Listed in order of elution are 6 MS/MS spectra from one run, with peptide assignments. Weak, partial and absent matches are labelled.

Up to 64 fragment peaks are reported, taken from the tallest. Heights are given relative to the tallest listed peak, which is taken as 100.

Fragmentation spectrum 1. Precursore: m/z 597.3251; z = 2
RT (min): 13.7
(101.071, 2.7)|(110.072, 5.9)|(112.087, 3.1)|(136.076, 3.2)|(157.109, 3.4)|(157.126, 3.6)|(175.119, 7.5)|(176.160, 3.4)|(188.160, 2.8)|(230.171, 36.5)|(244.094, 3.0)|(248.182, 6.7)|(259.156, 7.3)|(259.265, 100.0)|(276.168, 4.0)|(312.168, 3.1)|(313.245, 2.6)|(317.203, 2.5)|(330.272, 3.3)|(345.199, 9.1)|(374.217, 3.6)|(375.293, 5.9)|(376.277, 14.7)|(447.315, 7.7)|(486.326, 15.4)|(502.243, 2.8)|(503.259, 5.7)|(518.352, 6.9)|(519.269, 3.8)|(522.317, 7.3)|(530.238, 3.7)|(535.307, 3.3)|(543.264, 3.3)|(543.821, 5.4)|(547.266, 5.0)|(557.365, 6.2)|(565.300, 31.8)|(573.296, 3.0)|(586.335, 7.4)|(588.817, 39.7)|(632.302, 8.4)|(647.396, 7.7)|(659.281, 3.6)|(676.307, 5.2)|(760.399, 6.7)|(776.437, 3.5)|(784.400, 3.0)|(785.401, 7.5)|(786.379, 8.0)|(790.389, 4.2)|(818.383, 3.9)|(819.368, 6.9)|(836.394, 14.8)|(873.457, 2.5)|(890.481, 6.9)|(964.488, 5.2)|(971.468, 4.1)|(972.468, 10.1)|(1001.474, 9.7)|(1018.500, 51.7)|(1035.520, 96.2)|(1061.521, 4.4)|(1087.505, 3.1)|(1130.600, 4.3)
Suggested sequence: RFNEEAAK(+229.16), 98%
Assigned peaks:
(101.071, 2.7) "unassigned"|(110.072, 5.9) "unassigned"|(112.087, 3.1) "Imm-R-NH3"|(136.076, 3.2) "unassigned"|(157.109, 3.4) "unassigned"|(157.126, 3.6) "unassigned"|(175.119, 7.5) "unassigned"|(176.160, 3.4) "unassigned"|(188.160, 2.8) "unassigned"|(230.171, 36.5) "tag ion"|(244.094, 3.0) "unassigned"|(248.182, 6.7) "unassigned"|(259.156, 7.3) "unassigned"|(259.265, 100.0) "unassigned"|(276.168, 4.0) "unassigned"|(312.168, 3.1) "unassigned"|(313.245, 2.6) "unassigned"|(317.203, 2.5) "unassigned"|(330.272, 3.3) "unassigned"|(345.199, 9.1) "unassigned"|(374.217, 3.6) "unassigned"|(375.293, 5.9) "unassigned"|(376.277, 14.7) "y1+"|(447.315, 7.7) "y2+"|(486.326, 15.4) "unassigned"|(502.243, 2.8) "unassigned"|(503.259, 5.7) "unassigned"|(518.352, 6.9) "y3+"|(519.269, 3.8) "a4+"|(522.317, 7.3) "unassigned"|(530.238, 3.7) "b4-NH3+"|(535.307, 3.3) "unassigned"|(543.264, 3.3) "unassigned"|(543.821, 5.4) "unassigned"|(547.266, 5.0) "b4+"|(557.365, 6.2) "unassigned"|(565.300, 31.8) "unassigned"|(573.296, 3.0) "unassigned"|(586.335, 7.4) "unassigned"|(588.817, 39.7) "precursor-NH3++"|(632.302, 8.4) "unassigned"|(647.396, 7.7) "y4+"|(659.281, 3.6) "b5-NH3+"|(676.307, 5.2) "b5+"|(760.399, 6.7) "unassigned"|(776.437, 3.5) "y5+"|(784.400, 3.0) "unassigned"|(785.401, 7.5) "unassigned"|(786.379, 8.0) "unassigned"|(790.389, 4.2) "a7+"|(818.383, 3.9) "b7+"|(819.368, 6.9) "unassigned"|(836.394, 14.8) "unassigned"|(873.457, 2.5) "y6-NH3+"|(890.481, 6.9) "y6+"|(964.488, 5.2) "unassigned"|(971.468, 4.1) "unassigned"|(972.468, 10.1) "unassigned"|(1001.474, 9.7) "unassigned"|(1018.500, 51.7) "unassigned"|(1035.520, 96.2) "unassigned"|(1061.521, 4.4) "unassigned"|(1087.505, 3.1) "unassigned"|(1130.600, 4.3) "unassigned"

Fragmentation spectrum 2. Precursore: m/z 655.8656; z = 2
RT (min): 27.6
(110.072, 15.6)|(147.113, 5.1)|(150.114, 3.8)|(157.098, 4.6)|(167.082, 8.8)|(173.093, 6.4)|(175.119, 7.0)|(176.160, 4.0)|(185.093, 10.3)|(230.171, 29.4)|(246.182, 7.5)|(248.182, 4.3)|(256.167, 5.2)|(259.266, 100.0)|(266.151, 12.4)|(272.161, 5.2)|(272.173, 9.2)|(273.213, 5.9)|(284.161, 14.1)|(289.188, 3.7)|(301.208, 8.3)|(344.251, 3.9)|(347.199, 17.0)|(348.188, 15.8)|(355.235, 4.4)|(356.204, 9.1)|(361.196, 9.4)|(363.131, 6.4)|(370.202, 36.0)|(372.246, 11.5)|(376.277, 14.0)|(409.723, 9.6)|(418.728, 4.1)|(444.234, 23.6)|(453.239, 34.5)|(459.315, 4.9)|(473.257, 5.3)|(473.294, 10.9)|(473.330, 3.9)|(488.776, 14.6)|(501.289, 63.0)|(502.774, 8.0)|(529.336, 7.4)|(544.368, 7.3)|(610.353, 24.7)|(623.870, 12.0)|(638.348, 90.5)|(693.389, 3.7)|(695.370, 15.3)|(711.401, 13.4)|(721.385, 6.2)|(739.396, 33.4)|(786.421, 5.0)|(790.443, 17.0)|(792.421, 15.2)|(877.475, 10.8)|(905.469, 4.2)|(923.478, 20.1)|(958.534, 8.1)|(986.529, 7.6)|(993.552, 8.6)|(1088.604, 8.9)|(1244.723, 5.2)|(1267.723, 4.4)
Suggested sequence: no confident match

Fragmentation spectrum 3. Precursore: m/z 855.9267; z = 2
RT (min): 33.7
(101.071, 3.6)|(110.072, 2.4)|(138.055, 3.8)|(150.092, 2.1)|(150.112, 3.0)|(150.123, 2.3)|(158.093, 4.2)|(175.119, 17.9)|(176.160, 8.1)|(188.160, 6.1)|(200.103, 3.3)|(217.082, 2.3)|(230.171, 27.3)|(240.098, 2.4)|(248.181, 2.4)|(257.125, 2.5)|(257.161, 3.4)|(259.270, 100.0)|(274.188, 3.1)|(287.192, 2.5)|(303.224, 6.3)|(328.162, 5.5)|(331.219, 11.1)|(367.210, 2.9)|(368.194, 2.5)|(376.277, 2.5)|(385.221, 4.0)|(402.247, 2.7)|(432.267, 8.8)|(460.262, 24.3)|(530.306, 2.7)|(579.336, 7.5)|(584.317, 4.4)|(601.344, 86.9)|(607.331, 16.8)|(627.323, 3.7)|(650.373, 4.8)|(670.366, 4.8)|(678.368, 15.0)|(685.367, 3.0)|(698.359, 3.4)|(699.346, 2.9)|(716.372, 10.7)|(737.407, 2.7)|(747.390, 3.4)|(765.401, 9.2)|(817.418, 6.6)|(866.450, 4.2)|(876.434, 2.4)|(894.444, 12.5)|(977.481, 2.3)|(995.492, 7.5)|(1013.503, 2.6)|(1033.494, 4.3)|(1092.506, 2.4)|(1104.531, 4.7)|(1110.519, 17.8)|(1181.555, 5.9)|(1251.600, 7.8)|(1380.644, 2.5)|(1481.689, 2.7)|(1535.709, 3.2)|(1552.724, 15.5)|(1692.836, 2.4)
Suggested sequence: (+229.16)-TEFASETDAQQVR, 99%
Assigned peaks:
(101.071, 3.6) "Imm-Q"|(110.072, 2.4) "unassigned"|(138.055, 3.8) "unassigned"|(150.092, 2.1) "unassigned"|(150.112, 3.0) "unassigned"|(150.123, 2.3) "unassigned"|(158.093, 4.2) "y1-NH3+"|(175.119, 17.9) "y1+"|(176.160, 8.1) "unassigned"|(188.160, 6.1) "unassigned"|(200.103, 3.3) "internal-AQ"|(217.082, 2.3) "internal-SE"|(230.171, 27.3) "tag ion"|(240.098, 2.4) "unassigned"|(248.181, 2.4) "unassigned"|(257.125, 2.5) "internal-QQ"|(257.161, 3.4) "y2-NH3+"|(259.270, 100.0) "unassigned"|(274.188, 3.1) "y2+"|(287.192, 2.5) "unassigned"|(303.224, 6.3) "a1+"|(328.162, 5.5) "internal-AQQ"|(331.219, 11.1) "b1+"|(367.210, 2.9) "unassigned"|(368.194, 2.5) "unassigned"|(376.277, 2.5) "unassigned"|(385.221, 4.0) "y3-NH3+"|(402.247, 2.7) "y3+"|(432.267, 8.8) "a2+"|(460.262, 24.3) "b2+"|(530.306, 2.7) "y4+"|(579.336, 7.5) "a3+"|(584.317, 4.4) "y5-NH3+"|(601.344, 86.9) "y5+"|(607.331, 16.8) "b3+"|(627.323, 3.7) "unassigned"|(650.373, 4.8) "a4+"|(670.366, 4.8) "unassigned"|(678.368, 15.0) "b4+"|(685.367, 3.0) "unassigned"|(698.359, 3.4) "y6-H2O+"|(699.346, 2.9) "y6-NH3+"|(716.372, 10.7) "y6+"|(737.407, 2.7) "a5+"|(747.390, 3.4) "b5-H2O+"|(765.401, 9.2) "b5+"|(817.418, 6.6) "y7+"|(866.450, 4.2) "a6+"|(876.434, 2.4) "b6-H2O+"|(894.444, 12.5) "b6+"|(977.481, 2.3) "b7-H2O+"|(995.492, 7.5) "b7+"|(1013.503, 2.6) "unassigned"|(1033.494, 4.3) "y9+"|(1092.506, 2.4) "b8-H2O+"|(1104.531, 4.7) "y10+"|(1110.519, 17.8) "b8+"|(1181.555, 5.9) "b9+"|(1251.600, 7.8) "y11+"|(1380.644, 2.5) "y12+"|(1481.689, 2.7) "unassigned"|(1535.709, 3.2) "unassigned"|(1552.724, 15.5) "unassigned"|(1692.836, 2.4) "unassigned"

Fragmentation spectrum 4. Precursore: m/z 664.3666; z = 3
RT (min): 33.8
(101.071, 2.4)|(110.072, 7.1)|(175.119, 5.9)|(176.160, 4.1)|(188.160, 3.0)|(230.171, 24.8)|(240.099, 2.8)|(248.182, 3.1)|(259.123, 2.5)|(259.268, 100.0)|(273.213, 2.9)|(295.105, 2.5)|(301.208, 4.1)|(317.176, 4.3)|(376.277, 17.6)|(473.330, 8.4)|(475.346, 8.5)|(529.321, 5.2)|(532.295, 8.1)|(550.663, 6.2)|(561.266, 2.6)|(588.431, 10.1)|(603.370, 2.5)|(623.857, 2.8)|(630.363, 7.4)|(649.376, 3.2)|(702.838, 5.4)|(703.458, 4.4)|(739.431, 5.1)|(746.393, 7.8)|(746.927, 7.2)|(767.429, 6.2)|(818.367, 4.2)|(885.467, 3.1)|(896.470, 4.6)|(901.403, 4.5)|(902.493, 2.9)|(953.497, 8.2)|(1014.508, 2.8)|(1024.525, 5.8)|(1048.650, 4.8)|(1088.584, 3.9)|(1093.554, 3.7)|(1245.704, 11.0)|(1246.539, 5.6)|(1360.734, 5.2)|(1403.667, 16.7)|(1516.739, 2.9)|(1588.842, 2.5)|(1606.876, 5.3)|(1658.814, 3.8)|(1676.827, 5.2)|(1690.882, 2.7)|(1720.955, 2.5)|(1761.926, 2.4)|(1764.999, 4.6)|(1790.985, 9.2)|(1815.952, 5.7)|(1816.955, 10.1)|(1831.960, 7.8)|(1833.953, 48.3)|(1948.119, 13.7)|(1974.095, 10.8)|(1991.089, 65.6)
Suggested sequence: (+229.16)-ASGSVN(+0.98)REQEDIVK(+229.16), 99%
Assigned peaks:
(101.071, 2.4) "Imm-Q"|(110.072, 7.1) "unassigned"|(175.119, 5.9) "unassigned"|(176.160, 4.1) "unassigned"|(188.160, 3.0) "unassigned"|(230.171, 24.8) "tag ion"|(240.099, 2.8) "unassigned"|(248.182, 3.1) "unassigned"|(259.123, 2.5) "unassigned"|(259.268, 100.0) "unassigned"|(273.213, 2.9) "a1+"|(295.105, 2.5) "unassigned"|(301.208, 4.1) "b1+"|(317.176, 4.3) "unassigned"|(376.277, 17.6) "y1+"|(473.330, 8.4) "unassigned"|(475.346, 8.5) "y2+"|(529.321, 5.2) "unassigned"|(532.295, 8.1) "b4+"|(550.663, 6.2) "unassigned"|(561.266, 2.6) "unassigned"|(588.431, 10.1) "y3+"|(603.370, 2.5) "unassigned"|(623.857, 2.8) "unassigned"|(630.363, 7.4) "unassigned"|(649.376, 3.2) "unassigned"|(702.838, 5.4) "unassigned"|(703.458, 4.4) "y4+"|(739.431, 5.1) "unassigned"|(746.393, 7.8) "b6+"|(746.927, 7.2) "unassigned"|(767.429, 6.2) "unassigned"|(818.367, 4.2) "unassigned"|(885.467, 3.1) "b7-NH3+"|(896.470, 4.6) "unassigned"|(901.403, 4.5) "unassigned"|(902.493, 2.9) "b7+"|(953.497, 8.2) "unassigned"|(1014.508, 2.8) "b8-NH3+"|(1024.525, 5.8) "unassigned"|(1048.650, 4.8) "unassigned"|(1088.584, 3.9) "unassigned"|(1093.554, 3.7) "unassigned"|(1245.704, 11.0) "y8+"|(1246.539, 5.6) "unassigned"|(1360.734, 5.2) "y9+"|(1403.667, 16.7) "b11+"|(1516.739, 2.9) "b12+"|(1588.842, 2.5) "unassigned"|(1606.876, 5.3) "unassigned"|(1658.814, 3.8) "unassigned"|(1676.827, 5.2) "unassigned"|(1690.882, 2.7) "y13+"|(1720.955, 2.5) "unassigned"|(1761.926, 2.4) "unassigned"|(1764.999, 4.6) "unassigned"|(1790.985, 9.2) "unassigned"|(1815.952, 5.7) "unassigned"|(1816.955, 10.1) "unassigned"|(1831.960, 7.8) "unassigned"|(1833.953, 48.3) "unassigned"|(1948.119, 13.7) "unassigned"|(1974.095, 10.8) "unassigned"|(1991.089, 65.6) "precursor+"

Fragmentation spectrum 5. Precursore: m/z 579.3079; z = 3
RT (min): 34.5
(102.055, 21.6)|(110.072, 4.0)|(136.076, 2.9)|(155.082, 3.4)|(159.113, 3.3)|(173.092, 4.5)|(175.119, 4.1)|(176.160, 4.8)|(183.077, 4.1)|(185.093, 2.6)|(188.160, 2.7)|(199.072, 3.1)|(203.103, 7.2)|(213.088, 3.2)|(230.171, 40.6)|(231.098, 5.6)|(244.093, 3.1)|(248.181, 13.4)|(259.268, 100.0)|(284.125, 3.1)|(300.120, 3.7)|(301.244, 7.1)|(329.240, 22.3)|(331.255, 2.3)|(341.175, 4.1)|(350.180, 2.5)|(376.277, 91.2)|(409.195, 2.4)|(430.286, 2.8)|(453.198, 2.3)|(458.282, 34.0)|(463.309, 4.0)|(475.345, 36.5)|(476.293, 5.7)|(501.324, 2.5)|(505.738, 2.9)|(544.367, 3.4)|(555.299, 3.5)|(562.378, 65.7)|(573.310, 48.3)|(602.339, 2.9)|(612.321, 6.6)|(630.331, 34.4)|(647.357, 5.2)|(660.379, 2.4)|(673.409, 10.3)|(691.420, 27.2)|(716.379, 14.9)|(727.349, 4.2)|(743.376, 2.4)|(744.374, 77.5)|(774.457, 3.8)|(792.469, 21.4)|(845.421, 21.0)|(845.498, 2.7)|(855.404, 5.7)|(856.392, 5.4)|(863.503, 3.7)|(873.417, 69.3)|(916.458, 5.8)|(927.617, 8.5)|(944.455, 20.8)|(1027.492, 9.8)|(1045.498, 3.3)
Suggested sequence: (+229.16)-VEN(+0.98)GNEATESVK(+229.16), 99%
Assigned peaks:
(102.055, 21.6) "Imm-E"|(110.072, 4.0) "unassigned"|(136.076, 2.9) "unassigned"|(155.082, 3.4) "internal-AT-H2O"|(159.113, 3.3) "unassigned"|(173.092, 4.5) "internal-AT"|(175.119, 4.1) "unassigned"|(176.160, 4.8) "unassigned"|(183.077, 4.1) "unassigned"|(185.093, 2.6) "unassigned"|(188.160, 2.7) "unassigned"|(199.072, 3.1) "unassigned"|(203.103, 7.2) "internal-TE-CO"|(213.088, 3.2) "internal-TE-H2O"|(230.171, 40.6) "tag ion"|(231.098, 5.6) "internal-TE"|(244.093, 3.1) "internal-NE"|(248.181, 13.4) "unassigned"|(259.268, 100.0) "unassigned"|(284.125, 3.1) "unassigned"|(300.120, 3.7) "unassigned"|(301.244, 7.1) "a1+"|(329.240, 22.3) "b1+"|(331.255, 2.3) "unassigned"|(341.175, 4.1) "unassigned"|(350.180, 2.5) "unassigned"|(376.277, 91.2) "y1+"|(409.195, 2.4) "unassigned"|(430.286, 2.8) "a2+"|(453.198, 2.3) "unassigned"|(458.282, 34.0) "b2+"|(463.309, 4.0) "unassigned"|(475.345, 36.5) "y2+"|(476.293, 5.7) "unassigned"|(501.324, 2.5) "unassigned"|(505.738, 2.9) "unassigned"|(544.367, 3.4) "y3-H2O+"|(555.299, 3.5) "b3-H2O+"|(562.378, 65.7) "y3+"|(573.310, 48.3) "b3+"|(602.339, 2.9) "a4+"|(612.321, 6.6) "b4-H2O+"|(630.331, 34.4) "b4+"|(647.357, 5.2) "unassigned"|(660.379, 2.4) "unassigned"|(673.409, 10.3) "y4-H2O+"|(691.420, 27.2) "y4+"|(716.379, 14.9) "a5+"|(727.349, 4.2) "b5-NH3+"|(743.376, 2.4) "unassigned"|(744.374, 77.5) "b5+"|(774.457, 3.8) "y5-H2O+"|(792.469, 21.4) "y5+"|(845.421, 21.0) "a6+"|(845.498, 2.7) "y6-H2O+"|(855.404, 5.7) "b6-H2O+"|(856.392, 5.4) "b6-NH3+"|(863.503, 3.7) "y6+"|(873.417, 69.3) "b6+"|(916.458, 5.8) "a7+"|(927.617, 8.5) "unassigned"|(944.455, 20.8) "b7+"|(1027.492, 9.8) "b8-H2O+"|(1045.498, 3.3) "b8+"

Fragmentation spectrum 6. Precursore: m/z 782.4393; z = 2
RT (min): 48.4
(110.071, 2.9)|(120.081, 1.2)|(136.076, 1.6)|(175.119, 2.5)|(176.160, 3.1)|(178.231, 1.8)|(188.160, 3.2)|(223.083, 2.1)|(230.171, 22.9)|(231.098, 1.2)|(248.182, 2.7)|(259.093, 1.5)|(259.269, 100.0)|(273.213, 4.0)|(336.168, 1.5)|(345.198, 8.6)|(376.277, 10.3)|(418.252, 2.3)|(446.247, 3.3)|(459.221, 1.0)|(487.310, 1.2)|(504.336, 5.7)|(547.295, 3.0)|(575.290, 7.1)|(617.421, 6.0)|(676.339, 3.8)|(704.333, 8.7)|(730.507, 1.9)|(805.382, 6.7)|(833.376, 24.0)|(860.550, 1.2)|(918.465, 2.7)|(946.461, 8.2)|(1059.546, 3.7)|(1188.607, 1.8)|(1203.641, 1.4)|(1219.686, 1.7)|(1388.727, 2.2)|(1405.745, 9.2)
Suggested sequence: (+229.16)-DTEEEILQK(+229.16) via the M+1 peak, 99%
Assigned peaks:
(110.071, 2.9) "unassigned"|(120.081, 1.2) "unassigned"|(136.076, 1.6) "unassigned"|(175.119, 2.5) "unassigned"|(176.160, 3.1) "unassigned"|(178.231, 1.8) "unassigned"|(188.160, 3.2) "unassigned"|(223.083, 2.1) "unassigned"|(230.171, 22.9) "tag ion"|(231.098, 1.2) "unassigned"|(248.182, 2.7) "unassigned"|(259.093, 1.5) "unassigned"|(259.269, 100.0) "unassigned"|(273.213, 4.0) "unassigned"|(336.168, 1.5) "unassigned"|(345.198, 8.6) "b1+"|(376.277, 10.3) "y1+"|(418.252, 2.3) "a2+"|(446.247, 3.3) "b2+"|(459.221, 1.0) "unassigned"|(487.310, 1.2) "y2-NH3+"|(504.336, 5.7) "y2+"|(547.295, 3.0) "a3+"|(575.290, 7.1) "b3+"|(617.421, 6.0) "y3+"|(676.339, 3.8) "a4+"|(704.333, 8.7) "b4+"|(730.507, 1.9) "y4+"|(805.382, 6.7) "a5+"|(833.376, 24.0) "b5+"|(860.550, 1.2) "unassigned"|(918.465, 2.7) "a6+"|(946.461, 8.2) "b6+"|(1059.546, 3.7) "b7+"|(1188.607, 1.8) "unassigned"|(1203.641, 1.4) "unassigned"|(1219.686, 1.7) "unassigned"|(1388.727, 2.2) "unassigned"|(1405.745, 9.2) "unassigned"

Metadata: Taxonomy: Bacillus subtilis PY79. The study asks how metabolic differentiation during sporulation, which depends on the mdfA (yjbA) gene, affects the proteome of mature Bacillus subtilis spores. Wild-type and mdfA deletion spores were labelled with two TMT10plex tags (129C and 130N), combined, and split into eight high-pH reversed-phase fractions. Conditions of this sample: strain: PY79; material: mature spores; extract: high pH reversed-phase peptide fraction; fraction: 1. Digestion of the proteins employed trypsin. The peptides were measured on Orbitrap Fusion.